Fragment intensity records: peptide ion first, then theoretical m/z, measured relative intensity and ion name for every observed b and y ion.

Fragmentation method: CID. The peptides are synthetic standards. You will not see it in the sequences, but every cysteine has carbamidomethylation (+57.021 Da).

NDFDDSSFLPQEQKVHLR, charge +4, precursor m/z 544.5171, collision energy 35
175.119 = 1 y(1) / 175.448 = 1 y(4)+++ /
213.135 = 4 y(3)++ / 218.147 = 1 y(5)+++ /
230.077 = 8 b(2) / 288.203 = 1 y(2) /
303.847 = 1 y(7)+++ / 346.533 = 1 y(8)+++ /
377.146 = 4 b(3) / 378.884 = 16 y(9)+++ /
390.746 = 1 y(6)++ / 416.579 = 4 y(10)+++ /
425.262 = 1 y(3) / 455.267 = 4 y(7)++ /
465.602 = 9 y(11)+++ / 492.173 = 5 b(4) /
494.612 = 7 y(12)+++ / 519.296 = 3 y(8)++ /
523.623 = 8 y(13)+++ / 524.330 = 5 y(4) /
561.965 = 7 y(14)+++ / 567.823 = 100 y(9)++ /
600.308 = 21 y(15)+++ / 607.199 = 2 b(5) /
624.365 = 19 y(10)++ / 629.955 = 1 b(16)+++ /
652.425 = 2 y(5) / 667.650 = 2 b(17)+++ /
687.673 = 10 y(17)+++ / 694.231 = 2 b(6) /
697.899 = 9 y(11)++ / 741.415 = 6 y(12)++ /
780.484 = 1 y(6) / 781.263 = 2 b(7) /
784.931 = 2 y(13)++ / 826.365 = 1 b(14)++ /
842.444 = 5 y(14)++ / 899.958 = 2 y(15)++ /
909.526 = 1 y(7) / 928.332 = 8 b(8) /
944.429 = 1 b(16)++ / 973.492 = 1 y(16)++ /
1031.005 = 1 y(17)++ / 1037.585 = 1 y(8) /
1041.416 = 1 b(9)

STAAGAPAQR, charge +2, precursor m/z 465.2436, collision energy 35
175.119 = 12 y(1) / 189.087 = 10 b(2) /
260.124 = 15 b(3) / 271.656 = 2 y(5)++ /
303.178 = 15 y(2) / 331.161 = 49 b(4) /
335.685 = 5 y(7)++ / 371.204 = 45 y(8)++ /
374.215 = 5 y(3) / 388.183 = 14 b(5) /
421.728 = 1 y(9)++ / 459.220 = 100 b(6) /
471.267 = 75 y(4) / 542.305 = 18 y(5) /
556.273 = 4 b(7) / 599.326 = 76 y(6) /
627.310 = 3 b(8) / 670.363 = 25 y(7) /
741.400 = 14 y(8)

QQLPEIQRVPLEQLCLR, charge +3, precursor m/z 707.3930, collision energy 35
257.124 = 2 b(2) / 281.163 = 1 y(4)++ /
288.203 = 1 y(2) / 345.192 = 1 y(5)++ /
370.208 = 4 b(3) / 409.713 = 1 y(6)++ /
448.234 = 6 y(3) / 466.255 = 1 y(7)++ /
467.261 = 1 b(4) / 497.277 = 1 b(8)++ /
514.781 = 11 y(8)++ / 546.812 = 2 b(9)++ /
561.318 = 6 y(4) / 564.316 = 7 y(9)++ /
595.338 = 1 b(10)++ / 596.304 = 1 b(5) /
642.366 = 9 y(10)++ / 689.376 = 22 y(5) /
716.401 = 1 b(12)++ / 762.938 = 18 y(12)++ /
780.431 = 1 b(13)++ / 818.419 = 6 y(6) /
827.459 = 4 y(13)++ / 837.446 = 1 b(7) /
875.985 = 100 y(14)++ / 931.503 = 2 y(7) /
932.527 = 30 y(15)++ / 973.530 = 2 b(16)++ /
993.548 = 1 b(8) / 996.557 = 1 y(16)++ /
1028.556 = 17 y(8) / 1092.616 = 1 b(9) /
1127.624 = 2 y(9) / 1302.753 = 1 b(11)

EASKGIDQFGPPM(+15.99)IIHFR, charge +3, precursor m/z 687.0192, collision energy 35
201.087 = 1 b(2) / 230.127 = 3 y(3)++ /
237.121 = 1 b(5)++ / 286.669 = 3 y(4)++ /
288.119 = 1 b(3) / 293.663 = 1 b(6)++ /
322.187 = 16 y(2) / 343.211 = 4 y(5)++ /
351.177 = 1 b(7)++ / 415.206 = 2 b(8)++ /
416.214 = 4 b(4) / 459.246 = 24 y(3) /
465.255 = 7 y(7)++ / 473.235 = 2 b(5) /
488.740 = 1 b(9)++ / 513.781 = 100 y(8)++ /
517.251 = 2 b(10)++ / 542.292 = 45 y(9)++ /
572.330 = 16 y(4) / 586.320 = 4 b(6) /
614.304 = 6 b(12)++ / 615.826 = 14 y(10)++ /
679.856 = 10 y(11)++ / 685.414 = 1 y(5) /
701.346 = 13 b(7) / 737.369 = 15 y(12)++ /
744.364 = 4 b(14)++ / 793.911 = 7 y(13)++ /
800.906 = 4 b(15)++ / 822.422 = 36 y(14)++ /
829.405 = 7 b(8) / 832.450 = 5 y(6) /
869.435 = 13 b(16)++ / 886.469 = 8 y(15)++ /
929.503 = 34 y(7) / 965.504 = 1 y(17)++ /
976.473 = 7 b(9) / 1026.555 = 16 y(8) /
1033.495 = 17 b(10) / 1083.577 = 10 y(9) /
1227.600 = 1 b(12) / 1230.645 = 1 y(10) /
1358.704 = 1 y(11) / 1600.804 = 1 b(15)

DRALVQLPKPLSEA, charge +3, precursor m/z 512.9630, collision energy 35
172.090 = 1 b(3)++ / 219.098 = 3 y(2) /
272.135 = 3 b(2) / 278.166 = 2 b(5)++ /
306.130 = 1 y(3) / 342.195 = 13 b(6)++ /
343.172 = 5 b(3) / 371.211 = 15 y(7)++ /
398.737 = 46 b(7)++ / 419.214 = 4 y(4) /
447.264 = 18 b(8)++ / 456.257 = 25 b(4) /
511.311 = 1 b(9)++ / 516.266 = 1 y(5) /
541.316 = 2 y(10)++ / 555.325 = 8 b(5) /
616.380 = 16 b(11)++ / 633.377 = 3 y(12)++ /
644.361 = 3 y(6) / 659.896 = 21 b(12)++ /
683.383 = 12 b(6) / 711.427 = 6 y(13)++ /
724.417 = 100 b(13)++ / 741.414 = 29 y(7) /
796.468 = 17 b(7) / 854.498 = 4 y(8) /
893.520 = 2 b(8) / 982.557 = 1 y(9) /
1081.625 = 1 y(10)

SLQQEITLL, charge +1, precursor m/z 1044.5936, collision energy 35
329.182 = 1 b(3) / 346.234 = 1 y(3) /
457.241 = 1 b(4) / 459.318 = 1 y(4) /
586.283 = 6 b(5) / 588.360 = 1 y(5) /
699.367 = 19 b(6) / 716.419 = 1 y(6) /
800.415 = 21 b(7) / 844.477 = 2 y(7) /
913.499 = 100 b(8)

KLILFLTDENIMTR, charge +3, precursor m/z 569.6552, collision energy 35
175.119 = 7 y(1) / 178.139 = 1 b(3)++ /
204.107 = 1 y(3)++ / 242.186 = 7 b(2) /
276.167 = 14 y(2) / 308.215 = 4 b(5)++ /
317.671 = 13 y(5)++ / 355.270 = 12 b(3) /
364.757 = 3 b(6)++ / 407.207 = 75 y(3) /
415.281 = 23 b(7)++ / 439.705 = 15 y(7)++ /
468.354 = 22 b(4) / 490.229 = 42 y(8)++ /
520.291 = 31 y(4) / 537.316 = 100 b(9)++ /
546.771 = 34 y(9)++ / 594.337 = 40 b(10)++ /
615.423 = 29 b(5) / 620.306 = 20 y(10)++ /
634.334 = 15 y(5) / 650.879 = 65 b(11)++ /
676.848 = 18 y(11)++ / 716.399 = 25 b(12)++ /
728.507 = 27 b(6) / 733.390 = 45 y(12)++ /
763.377 = 18 y(6) / 766.923 = 11 b(13)++ /
789.932 = 6 y(13)++ / 829.555 = 13 b(7) /
878.404 = 12 y(7) / 944.582 = 4 b(8) /
979.451 = 6 y(8) / 1073.624 = 5 b(9) /
1187.667 = 7 b(10)

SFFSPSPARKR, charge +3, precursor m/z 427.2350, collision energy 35
175.119 = 1 y(1) / 230.161 = 1 y(3)++ /
235.108 = 12 b(2) / 303.214 = 1 y(2) /
314.206 = 1 y(5)++ / 357.722 = 1 y(6)++ /
382.176 = 2 b(3) / 406.248 = 7 y(7)++ /
449.764 = 13 y(8)++ / 459.315 = 1 y(3) /
469.208 = 1 b(4) / 489.246 = 1 b(9)++ /
523.299 = 100 y(9)++ / 530.352 = 1 y(4) /
553.293 = 1 b(10)++ / 566.261 = 1 b(5) /
596.833 = 1 y(10)++ / 627.405 = 1 y(5) /
653.293 = 1 b(6)

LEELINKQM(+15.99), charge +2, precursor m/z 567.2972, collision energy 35
166.053 = 15 y(1) / 243.134 = 26 b(2) /
294.112 = 9 y(2) / 325.171 = 3 y(5)++ /
372.177 = 23 b(3) / 420.745 = 2 b(7)++ /
422.207 = 19 y(3) / 446.234 = 10 y(7)++ /
484.774 = 8 b(8)++ / 485.261 = 68 b(4) /
510.755 = 7 y(8)++ / 536.250 = 100 y(4) /
598.345 = 26 b(5) / 649.334 = 39 y(5) /
712.388 = 10 b(6) / 762.418 = 17 y(6) /
840.483 = 16 b(7) / 891.460 = 26 y(7) /
968.541 = 77 b(8) / 1020.503 = 1 y(8)

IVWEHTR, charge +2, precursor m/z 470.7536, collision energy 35
175.119 = 1 y(1) / 213.160 = 16 b(2) /
276.167 = 7 y(2) / 364.677 = 73 y(5)++ /
399.239 = 3 b(3) / 413.226 = 13 y(3) /
414.212 = 19 y(6)++ / 528.282 = 3 b(4) /
542.268 = 14 y(4) / 665.341 = 5 b(5) /
728.347 = 100 y(5) / 766.388 = 2 b(6) /
827.416 = 3 y(6)